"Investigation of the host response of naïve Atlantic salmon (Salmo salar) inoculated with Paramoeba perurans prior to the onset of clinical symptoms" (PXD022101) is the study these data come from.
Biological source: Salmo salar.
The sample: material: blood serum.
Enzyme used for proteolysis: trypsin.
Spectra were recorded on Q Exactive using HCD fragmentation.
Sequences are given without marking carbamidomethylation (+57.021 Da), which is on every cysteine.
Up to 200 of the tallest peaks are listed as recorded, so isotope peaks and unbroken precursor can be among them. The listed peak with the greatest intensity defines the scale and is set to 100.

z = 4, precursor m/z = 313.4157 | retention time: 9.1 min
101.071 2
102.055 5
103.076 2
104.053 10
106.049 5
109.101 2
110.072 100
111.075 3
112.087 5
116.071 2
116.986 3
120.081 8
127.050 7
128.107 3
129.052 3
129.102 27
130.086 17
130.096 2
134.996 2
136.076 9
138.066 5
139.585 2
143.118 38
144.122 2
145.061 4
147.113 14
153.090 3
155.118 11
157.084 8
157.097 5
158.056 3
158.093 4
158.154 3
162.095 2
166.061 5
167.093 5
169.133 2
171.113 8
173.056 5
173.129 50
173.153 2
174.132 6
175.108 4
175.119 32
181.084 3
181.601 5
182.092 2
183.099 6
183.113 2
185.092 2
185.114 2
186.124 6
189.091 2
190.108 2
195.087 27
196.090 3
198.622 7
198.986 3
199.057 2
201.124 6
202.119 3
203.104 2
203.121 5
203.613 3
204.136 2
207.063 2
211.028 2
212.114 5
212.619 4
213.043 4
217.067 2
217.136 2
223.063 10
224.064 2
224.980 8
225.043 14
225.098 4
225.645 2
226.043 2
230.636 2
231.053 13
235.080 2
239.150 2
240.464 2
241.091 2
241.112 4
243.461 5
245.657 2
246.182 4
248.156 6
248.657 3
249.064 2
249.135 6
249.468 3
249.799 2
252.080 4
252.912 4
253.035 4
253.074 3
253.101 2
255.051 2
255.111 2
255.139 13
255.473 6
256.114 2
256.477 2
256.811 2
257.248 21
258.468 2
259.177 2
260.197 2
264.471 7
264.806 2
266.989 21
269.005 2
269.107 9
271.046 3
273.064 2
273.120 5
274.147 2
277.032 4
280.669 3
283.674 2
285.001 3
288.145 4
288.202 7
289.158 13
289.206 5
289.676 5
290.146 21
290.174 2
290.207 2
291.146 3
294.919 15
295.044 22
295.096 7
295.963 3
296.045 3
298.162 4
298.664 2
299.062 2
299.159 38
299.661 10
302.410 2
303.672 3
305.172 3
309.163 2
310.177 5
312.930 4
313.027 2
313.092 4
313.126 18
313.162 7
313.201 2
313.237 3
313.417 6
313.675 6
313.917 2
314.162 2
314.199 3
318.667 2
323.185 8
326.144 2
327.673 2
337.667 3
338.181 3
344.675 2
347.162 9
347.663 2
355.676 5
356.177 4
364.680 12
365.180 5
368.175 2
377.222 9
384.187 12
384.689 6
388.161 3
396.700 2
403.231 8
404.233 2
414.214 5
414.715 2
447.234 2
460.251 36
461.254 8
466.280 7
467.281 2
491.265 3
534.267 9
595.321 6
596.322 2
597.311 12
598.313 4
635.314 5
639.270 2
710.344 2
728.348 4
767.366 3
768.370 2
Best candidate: HGKTVMHGLDR
Assignment confidence: very strong
Chemical formula: C52H87N19O15S
Precursor error: -1.0 ppm
Intensity explained: 34%
Cleavages seen: 9 of 10
Observed mass: 1249.634 Da
Residues whose order the peaks leave open: H1-G2
Fragment ions: 104.053 M immonium; 110.072 H immonium; 111.075 H immonium isotope; 112.087 R-NH3 immonium; 153.090 b3-H2O++; 158.093 y1-NH3; 162.095 b3++; 167.093 a2; 175.108 b5+++; 175.119 y1; 195.087 b2; 196.090 b2 isotope; 202.119 y3++; 203.613 b4-H2O++; 212.619 b4++; 264.471 b7+++; 264.806 b7+++ isotope; 273.120 y2-NH3; 290.146 y2; 291.146 y2 isotope; 299.159 y5++; 299.661 y5++ isotope; 305.172 b3-H2O; 309.163 prec-NH3++++; 313.417 prec++++; 318.667 b6-H2O++; 323.185 b3; 327.673 b6++; 355.676 y6-H2O++; 356.177 y6-H2O++ isotope; 364.680 y6++; 365.180 y6++ isotope; 368.175 internal-VMH; 403.231 y3; 404.233 y3 isotope; 414.214 y7++; 414.715 y7++ isotope; 460.251 y4; 461.254 y4 isotope; 597.311 y5; 598.313 y5 isotope; 710.344 y6-H2O; 728.348 y6